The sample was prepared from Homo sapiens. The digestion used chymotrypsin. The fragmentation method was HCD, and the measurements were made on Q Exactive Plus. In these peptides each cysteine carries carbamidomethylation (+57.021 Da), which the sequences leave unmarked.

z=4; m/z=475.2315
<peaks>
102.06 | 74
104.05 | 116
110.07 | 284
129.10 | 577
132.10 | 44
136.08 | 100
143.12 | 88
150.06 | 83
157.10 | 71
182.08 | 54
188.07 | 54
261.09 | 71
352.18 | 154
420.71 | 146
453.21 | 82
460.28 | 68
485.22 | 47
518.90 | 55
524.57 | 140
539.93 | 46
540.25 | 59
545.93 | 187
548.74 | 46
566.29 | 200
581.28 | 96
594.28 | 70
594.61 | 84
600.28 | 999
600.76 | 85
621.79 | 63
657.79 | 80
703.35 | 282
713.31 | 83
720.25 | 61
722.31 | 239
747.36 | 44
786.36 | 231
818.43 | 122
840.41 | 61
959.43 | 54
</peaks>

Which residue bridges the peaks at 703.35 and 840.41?
A gap of 137.06 fits histidine (H), residue mass 137.06.

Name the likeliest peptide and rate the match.
VGGIKEDTEEHHLRDY
Conf.: 99%

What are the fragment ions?
102.06 is imm E, 110.07 is imm H, 129.10 is a(2)+, 136.08 is imm Y, 157.10 is b(2)+, 182.08 is y(1)+, 352.18 is y(5)++, 420.71 is y(6)++, 453.21 is y(3)+, 524.57 is y(12)+++, 566.29 is y(4)+, 581.28 is y(14)+++, 657.79 is y(10)++, 703.35 is y(5)+, 713.31 is y(11)-H2O++, 722.31 is y(11)++, 786.36 is y(12)++, 840.41 is y(6)+

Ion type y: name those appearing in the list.
y1, y3, y4, y5, y6, y10, y11, y12 and y14.

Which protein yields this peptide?
Heterogeneous nuclear ribonucleoprotein A1 (HNRNPA1, P09651), residues 109 to 124; the same sequence is also encoded elsewhere (other genes: 3).

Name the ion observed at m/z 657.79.
The peak at m/z 657.79 is assigned to y(10)++, which represents the last 10 residues (DTEEHHLRDY), charge 2+.

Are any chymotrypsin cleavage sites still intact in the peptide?
1, after L13.